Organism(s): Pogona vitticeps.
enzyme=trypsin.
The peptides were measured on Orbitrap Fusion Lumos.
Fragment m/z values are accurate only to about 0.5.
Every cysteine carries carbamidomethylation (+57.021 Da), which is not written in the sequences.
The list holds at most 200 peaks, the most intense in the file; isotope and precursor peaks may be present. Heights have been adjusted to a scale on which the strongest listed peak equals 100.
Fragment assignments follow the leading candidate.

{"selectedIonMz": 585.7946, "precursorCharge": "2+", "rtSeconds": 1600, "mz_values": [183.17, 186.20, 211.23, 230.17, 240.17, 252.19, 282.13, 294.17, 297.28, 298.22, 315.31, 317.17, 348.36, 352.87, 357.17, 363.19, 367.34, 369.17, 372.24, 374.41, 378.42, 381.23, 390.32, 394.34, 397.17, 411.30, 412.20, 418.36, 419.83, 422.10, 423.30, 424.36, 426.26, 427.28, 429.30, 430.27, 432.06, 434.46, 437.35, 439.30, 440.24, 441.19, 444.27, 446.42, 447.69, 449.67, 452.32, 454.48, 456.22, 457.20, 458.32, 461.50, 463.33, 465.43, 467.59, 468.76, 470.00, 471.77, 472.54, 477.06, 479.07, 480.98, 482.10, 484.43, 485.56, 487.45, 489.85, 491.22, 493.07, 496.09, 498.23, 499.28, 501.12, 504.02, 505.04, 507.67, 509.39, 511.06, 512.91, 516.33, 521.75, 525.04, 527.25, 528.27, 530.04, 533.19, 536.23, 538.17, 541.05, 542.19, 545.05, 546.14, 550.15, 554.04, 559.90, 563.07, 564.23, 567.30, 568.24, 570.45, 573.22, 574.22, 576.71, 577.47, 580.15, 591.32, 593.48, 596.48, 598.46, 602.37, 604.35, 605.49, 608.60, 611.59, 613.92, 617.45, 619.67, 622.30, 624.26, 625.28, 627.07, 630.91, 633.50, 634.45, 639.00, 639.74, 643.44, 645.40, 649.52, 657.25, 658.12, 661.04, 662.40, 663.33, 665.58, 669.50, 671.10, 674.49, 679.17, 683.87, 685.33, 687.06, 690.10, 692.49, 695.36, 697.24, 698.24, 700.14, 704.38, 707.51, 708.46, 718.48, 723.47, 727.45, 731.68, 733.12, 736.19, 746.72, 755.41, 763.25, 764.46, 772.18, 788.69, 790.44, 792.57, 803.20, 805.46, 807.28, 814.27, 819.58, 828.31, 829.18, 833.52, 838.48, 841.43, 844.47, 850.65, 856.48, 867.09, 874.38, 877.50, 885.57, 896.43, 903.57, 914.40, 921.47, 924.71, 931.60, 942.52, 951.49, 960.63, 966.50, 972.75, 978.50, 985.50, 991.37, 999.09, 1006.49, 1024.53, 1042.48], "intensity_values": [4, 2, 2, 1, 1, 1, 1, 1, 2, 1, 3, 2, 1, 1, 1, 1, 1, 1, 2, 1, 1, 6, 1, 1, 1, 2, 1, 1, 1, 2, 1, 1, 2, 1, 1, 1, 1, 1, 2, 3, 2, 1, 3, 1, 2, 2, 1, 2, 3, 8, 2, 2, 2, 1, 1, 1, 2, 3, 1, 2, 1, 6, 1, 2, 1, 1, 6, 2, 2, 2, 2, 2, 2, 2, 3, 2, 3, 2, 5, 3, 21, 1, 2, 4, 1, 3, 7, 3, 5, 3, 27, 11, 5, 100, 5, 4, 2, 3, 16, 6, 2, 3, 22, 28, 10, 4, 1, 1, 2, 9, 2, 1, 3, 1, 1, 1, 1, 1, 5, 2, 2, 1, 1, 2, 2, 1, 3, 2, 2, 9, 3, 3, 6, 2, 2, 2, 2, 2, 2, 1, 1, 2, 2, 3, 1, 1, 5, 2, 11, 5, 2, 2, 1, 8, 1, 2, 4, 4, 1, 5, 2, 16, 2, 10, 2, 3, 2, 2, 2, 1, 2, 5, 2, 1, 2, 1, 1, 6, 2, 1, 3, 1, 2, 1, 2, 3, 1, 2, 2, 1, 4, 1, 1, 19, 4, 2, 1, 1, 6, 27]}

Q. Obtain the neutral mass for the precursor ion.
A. Applying (m/z − 1.00728) × 2 yields 1169.575 Da.

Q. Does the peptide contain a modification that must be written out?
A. Yes. Modification entry: oxidation on M9.

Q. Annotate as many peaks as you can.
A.
m/z 381.23: y3
m/z 509.39: y4
m/z 727.45: y6
m/z 856.48: y7
m/z 985.50: y8
m/z 1042.48: y9
m/z 521.75: y9 2+
m/z 315.31: b3
m/z 444.27: b4
m/z 591.32: b5
m/z 662.40: b6
m/z 790.44: b7
m/z 877.50: b8
m/z 576.71: prec-H2O 2+
m/z 663.33: b6 isotope

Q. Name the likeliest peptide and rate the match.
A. {"KGEEFAKSM(ox)K": "almost certain"}

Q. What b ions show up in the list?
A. b3, b4, b5, b6, b7 and b8.